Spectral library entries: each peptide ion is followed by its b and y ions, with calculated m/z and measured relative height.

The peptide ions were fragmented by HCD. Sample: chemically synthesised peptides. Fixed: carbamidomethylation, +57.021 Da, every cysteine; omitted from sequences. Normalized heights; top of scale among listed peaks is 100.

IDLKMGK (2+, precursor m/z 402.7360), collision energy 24
<peaks>
147.113 [3] (y(1))
204.134 [5] (y(2))
229.118 [33] (b(2))
288.681 [19] (y(5)²⁺)
335.175 [17] (y(3))
342.202 [2] (b(3))
346.194 [16] (y(6)²⁺)
463.270 [16] (y(4))
576.354 [62] (y(5))
601.338 [2] (b(5))
658.359 [2] (b(6))
691.381 [100] (y(6))
</peaks>

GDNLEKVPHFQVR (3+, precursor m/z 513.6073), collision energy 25
<peaks>
173.056 [15] (b(2))
175.119 [5] (y(1))
274.187 [2] (y(2))
275.161 [2] (y(4)²⁺)
287.099 [32] (b(3))
343.690 [14] (y(5)²⁺)
392.217 [64] (y(6)²⁺)
400.183 [12] (b(4))
402.246 [12] (y(3))
427.224 [4] (b(8)²⁺)
441.751 [33] (y(7)²⁺)
495.754 [33] (b(9)²⁺)
505.798 [51] (y(8)²⁺)
529.225 [9] (b(5))
549.314 [57] (y(4))
569.288 [4] (b(10)²⁺)
570.320 [100] (y(9)²⁺)
626.862 [44] (y(10)²⁺)
633.317 [3] (b(11)²⁺)
657.320 [2] (b(6))
682.852 [2] (b(12)²⁺)
683.883 [34] (y(11)²⁺)
686.373 [12] (y(5))
756.389 [18] (b(7))
783.426 [52] (y(6))
853.441 [3] (b(8))
882.494 [5] (y(7))
</peaks>

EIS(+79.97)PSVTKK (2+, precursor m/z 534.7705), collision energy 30
<peaks>
147.113 [41] (y(1))
243.134 [14] (b(2))
275.208 [17] (y(2))
330.208 [23] (y(6)²⁺)
376.255 [44] (y(3))
410.132 [9] (b(3))
413.707 [16] (y(7)²⁺)
475.324 [15] (y(4))
562.356 [29] (y(5))
659.409 [100] (y(6))
826.407 [39] (y(7))
</peaks>

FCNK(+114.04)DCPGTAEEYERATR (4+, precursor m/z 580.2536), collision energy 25
<peaks>
308.106 [7] (b(2))
390.161 [6] (b(5)²⁺)
398.209 [2] (y(6)²⁺)
422.149 [2] (b(3))
460.557 [42] (y(12)³⁺)
462.730 [2] (y(7)²⁺)
470.176 [13] (b(6)²⁺)
513.900 [6] (y(13)³⁺)
518.702 [1] (b(7)²⁺)
527.252 [7] (y(8)²⁺)
552.242 [1] (y(14)³⁺)
562.770 [17] (y(9)²⁺)
613.294 [20] (y(10)²⁺)
632.955 [4] (y(15)³⁺)
641.805 [32] (y(11)²⁺)
664.287 [2] (b(4))
670.969 [11] (y(16)³⁺)
690.331 [100] (y(12)²⁺)
724.313 [6] (y(17)³⁺)
770.346 [7] (y(13)²⁺)
779.314 [7] (b(5))
827.860 [5] (y(14)²⁺)
939.345 [12] (b(6))
</peaks>

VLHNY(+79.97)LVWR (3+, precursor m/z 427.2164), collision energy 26
<peaks>
175.119 [28] (y(1))
213.160 [5] (b(2))
230.637 [5] (y(3)²⁺)
350.219 [5] (b(3))
354.149 [53] (b(5)²⁺)
361.198 [92] (y(2))
460.267 [100] (y(3))
464.262 [5] (b(4))
534.245 [49] (y(7)²⁺)
573.351 [14] (y(4))
590.787 [92] (y(8)²⁺)
707.291 [81] (b(5))
816.380 [6] (y(5))
820.375 [41] (b(6))
930.423 [26] (y(6))
</peaks>